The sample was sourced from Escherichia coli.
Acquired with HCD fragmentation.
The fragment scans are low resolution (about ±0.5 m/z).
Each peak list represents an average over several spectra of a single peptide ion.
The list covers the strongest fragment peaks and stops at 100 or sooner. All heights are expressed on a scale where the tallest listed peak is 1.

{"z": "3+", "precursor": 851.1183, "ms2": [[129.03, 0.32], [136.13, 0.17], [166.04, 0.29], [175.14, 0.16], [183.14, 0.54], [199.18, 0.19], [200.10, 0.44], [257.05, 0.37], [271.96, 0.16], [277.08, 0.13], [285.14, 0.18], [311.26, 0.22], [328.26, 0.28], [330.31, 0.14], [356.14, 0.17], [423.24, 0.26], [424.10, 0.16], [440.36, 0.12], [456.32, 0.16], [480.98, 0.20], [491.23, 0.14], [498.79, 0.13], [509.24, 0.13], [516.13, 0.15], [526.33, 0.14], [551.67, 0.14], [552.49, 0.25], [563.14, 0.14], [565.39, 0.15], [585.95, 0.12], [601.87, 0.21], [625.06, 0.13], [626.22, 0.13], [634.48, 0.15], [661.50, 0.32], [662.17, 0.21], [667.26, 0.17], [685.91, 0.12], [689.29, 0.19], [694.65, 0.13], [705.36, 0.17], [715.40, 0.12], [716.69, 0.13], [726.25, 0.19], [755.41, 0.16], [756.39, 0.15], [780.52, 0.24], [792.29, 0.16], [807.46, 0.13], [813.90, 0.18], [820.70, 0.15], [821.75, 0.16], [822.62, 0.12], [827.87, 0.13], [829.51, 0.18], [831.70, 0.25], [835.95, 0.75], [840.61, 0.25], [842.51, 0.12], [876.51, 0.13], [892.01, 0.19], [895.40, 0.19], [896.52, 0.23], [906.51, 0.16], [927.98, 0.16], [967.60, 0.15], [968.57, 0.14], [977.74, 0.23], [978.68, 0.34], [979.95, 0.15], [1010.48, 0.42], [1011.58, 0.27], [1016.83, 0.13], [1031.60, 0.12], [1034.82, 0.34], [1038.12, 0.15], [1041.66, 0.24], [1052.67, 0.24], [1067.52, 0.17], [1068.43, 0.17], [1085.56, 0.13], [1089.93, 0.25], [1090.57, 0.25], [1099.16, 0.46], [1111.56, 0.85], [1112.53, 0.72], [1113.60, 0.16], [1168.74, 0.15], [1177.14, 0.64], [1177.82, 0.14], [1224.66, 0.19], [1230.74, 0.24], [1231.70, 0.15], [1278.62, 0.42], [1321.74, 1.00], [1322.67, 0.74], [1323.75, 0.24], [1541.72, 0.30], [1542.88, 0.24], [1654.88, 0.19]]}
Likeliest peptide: AQGVQLTAKLGYPITDDLDIYTR
Reliability: confident, 99%
Modifications: none
Elemental formula: C114H183N29O37
Intensity explained: 41%
Protein match: Outer membrane protein A (ompA, P0A910)
Position in protein: 95-117
Species: Escherichia coli
Peak identities: 175.14 y1+; 552.49 y4+; 667.26 y5+; 780.52 y6+; 895.40 y7+; 1010.48 y8+; 1111.56 y9+; 1224.66 y10+; 1321.74 y11+; 661.50 y11++; 1541.72 y13+; 1654.88 y14+; 892.01 y15++; 927.98 y16++; 1034.82 y18++; 200.10 b2+; 257.05 b3+; 129.03 b3++; 356.14 b4+; 1067.52 b11+; 1230.74 b12+; 183.14 b2-NH3+; 827.87 y14++ or y22+++; 136.13 immonium Y; 1011.58 y8+ iso1; 1112.53 y9+ iso1; 1231.70 b12+ iso1; 1322.67 y11+ iso1; 1542.88 y13+ iso1